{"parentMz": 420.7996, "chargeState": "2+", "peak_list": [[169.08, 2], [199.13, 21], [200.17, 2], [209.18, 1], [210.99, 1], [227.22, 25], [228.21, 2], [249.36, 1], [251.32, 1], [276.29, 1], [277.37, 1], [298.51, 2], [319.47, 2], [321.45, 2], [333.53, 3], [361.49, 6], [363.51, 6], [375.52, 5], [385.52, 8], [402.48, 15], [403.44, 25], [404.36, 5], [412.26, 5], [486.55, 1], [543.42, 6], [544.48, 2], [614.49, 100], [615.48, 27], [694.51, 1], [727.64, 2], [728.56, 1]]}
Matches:
1. LLAGILLK, probability 99%
Molecular formula: C41H77N9O9
Precursor mass error: +0.3 ppm
Cleavages seen: 4 of 7
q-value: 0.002
Protein: NAD(P)H-quinone oxidoreductase chain 4-1 (ndhD1, P32421)
Location: 247-254
Protein's organism: Synechocystis sp.
Precursor neutral mass: 839.585 Da
Residues whose order the peaks leave open: G4-L7
Explained peaks: 199.13 is a2; 227.22 is b2; 543.42 is y5; 544.48 is y5 isotope; 614.49 is y6; 615.48 is y6 isotope; 694.51 is b7; 727.64 is y7; 728.56 is y7 isotope

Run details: Organism(s): Synechocystis sp. PCC 6803. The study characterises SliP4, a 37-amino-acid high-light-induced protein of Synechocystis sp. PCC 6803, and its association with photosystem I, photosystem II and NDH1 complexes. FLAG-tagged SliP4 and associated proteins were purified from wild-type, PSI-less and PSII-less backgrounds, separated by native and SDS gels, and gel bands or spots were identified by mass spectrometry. The enzyme used for digestion was trypsin. Source instrument: LTQ Orbitrap Velos. Fragments were measured at unit resolution, so match them within 0.5 m/z.